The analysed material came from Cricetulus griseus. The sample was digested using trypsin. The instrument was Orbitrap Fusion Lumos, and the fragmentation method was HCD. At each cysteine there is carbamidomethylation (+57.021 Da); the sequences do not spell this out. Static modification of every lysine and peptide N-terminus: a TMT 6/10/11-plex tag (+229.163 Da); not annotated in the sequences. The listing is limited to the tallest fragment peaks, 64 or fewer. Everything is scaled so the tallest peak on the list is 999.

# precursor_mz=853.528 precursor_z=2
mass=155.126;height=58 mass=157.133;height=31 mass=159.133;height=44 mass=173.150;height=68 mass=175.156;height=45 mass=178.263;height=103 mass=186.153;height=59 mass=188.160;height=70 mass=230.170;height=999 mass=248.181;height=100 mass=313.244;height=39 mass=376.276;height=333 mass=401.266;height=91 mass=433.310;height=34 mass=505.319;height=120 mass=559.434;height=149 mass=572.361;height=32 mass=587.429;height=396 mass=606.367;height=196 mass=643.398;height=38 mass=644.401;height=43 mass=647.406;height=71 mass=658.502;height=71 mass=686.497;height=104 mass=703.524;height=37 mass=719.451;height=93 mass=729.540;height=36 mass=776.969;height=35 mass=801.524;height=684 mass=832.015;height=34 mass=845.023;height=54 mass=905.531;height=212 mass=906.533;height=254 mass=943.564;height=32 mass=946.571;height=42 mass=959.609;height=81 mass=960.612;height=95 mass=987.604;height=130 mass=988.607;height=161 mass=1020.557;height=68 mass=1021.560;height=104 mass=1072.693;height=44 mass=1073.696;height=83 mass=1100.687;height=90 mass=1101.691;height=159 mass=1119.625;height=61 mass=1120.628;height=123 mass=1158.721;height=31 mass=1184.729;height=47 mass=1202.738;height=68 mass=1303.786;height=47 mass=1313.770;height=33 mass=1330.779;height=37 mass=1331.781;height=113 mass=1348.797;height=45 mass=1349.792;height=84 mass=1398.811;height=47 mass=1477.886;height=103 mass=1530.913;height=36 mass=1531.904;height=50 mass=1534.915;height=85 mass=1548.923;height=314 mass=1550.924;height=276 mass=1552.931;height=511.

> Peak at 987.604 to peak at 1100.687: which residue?
The distance between the peaks is 113.083, which fits the residue mass of leucine or isoleucine (L/I), 113.084.

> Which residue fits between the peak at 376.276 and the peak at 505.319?
Observed difference: 129.043. Matching residue: glutamate (E). Residue mass: 129.043.

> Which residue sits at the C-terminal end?
Lysine, symbol K.

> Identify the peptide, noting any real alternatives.
1) KVDWLTEK, probability 0.99

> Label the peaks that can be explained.
mz,ion
376.276,y1
505.319,y2
606.367,y3
719.451,y4
905.531,y5
1020.557,y6
1119.625,y7
587.429,b1
686.497,b2
801.524,b3
987.604,b4
1100.687,b5
1330.779,b7
559.434,a1
658.502,a2
959.609,a4
1072.693,a5
230.170,whole tag
960.612,a4 iso1
988.607,b4 iso1

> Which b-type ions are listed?
b1, b2, b3, b4, b5 and b7.

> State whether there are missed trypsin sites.
The chain stayed uncut after K1, which makes 1.

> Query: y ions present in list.
y1, y2, y3, y4, y5, y6 and y7.